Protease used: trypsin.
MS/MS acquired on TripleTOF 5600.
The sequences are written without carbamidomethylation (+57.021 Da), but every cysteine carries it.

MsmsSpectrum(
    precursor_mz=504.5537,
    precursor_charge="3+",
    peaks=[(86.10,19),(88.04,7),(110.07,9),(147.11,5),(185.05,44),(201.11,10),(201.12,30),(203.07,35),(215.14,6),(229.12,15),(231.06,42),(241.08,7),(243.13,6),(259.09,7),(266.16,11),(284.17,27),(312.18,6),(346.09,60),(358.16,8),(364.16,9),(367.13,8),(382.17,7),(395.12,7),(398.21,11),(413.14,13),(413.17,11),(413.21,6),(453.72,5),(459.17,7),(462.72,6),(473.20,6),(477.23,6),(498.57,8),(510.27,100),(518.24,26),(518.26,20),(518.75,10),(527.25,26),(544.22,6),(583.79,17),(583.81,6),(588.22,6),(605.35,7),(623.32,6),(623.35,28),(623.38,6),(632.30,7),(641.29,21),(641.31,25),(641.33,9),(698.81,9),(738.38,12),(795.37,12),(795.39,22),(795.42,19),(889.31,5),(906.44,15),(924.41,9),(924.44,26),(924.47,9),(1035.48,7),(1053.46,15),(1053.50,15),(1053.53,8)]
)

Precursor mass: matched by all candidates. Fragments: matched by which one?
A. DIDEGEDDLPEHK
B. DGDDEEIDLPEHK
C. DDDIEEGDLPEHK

C = DDDIEEGDLPEHK.

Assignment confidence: 99%
Annotation:
imm L/I 86.10
a1+ 88.04
imm H 110.07
y1+ 147.11
DI-CO internal 201.12
a2+ 203.07
IE-CO internal 215.14
DI internal 229.12
b2+ 231.06
IE internal 243.13
EE internal 259.09
y2-H2O+ 266.16
y2+ 284.17
y5++ 312.18
b3+ 346.09
DIE internal 358.16
PEH internal 364.16
y7++ 398.21
y3+ 413.21
y8-H2O++ 453.72
b4+ 459.17
y8++ 462.72
y4+ 510.27
y9-H2O++ 518.24
y9++ 527.25
y10++ 583.79
b5+ 588.22
y5-H2O+ 605.35
y5+ 623.35
y11-H2O++ 632.30
y11++ 641.29
y12++ 698.81
y6+ 738.38
y7+ 795.39
b8+ 889.31
y8-H2O+ 906.44
y8+ 924.44
y9-H2O+ 1035.48
y9+ 1053.50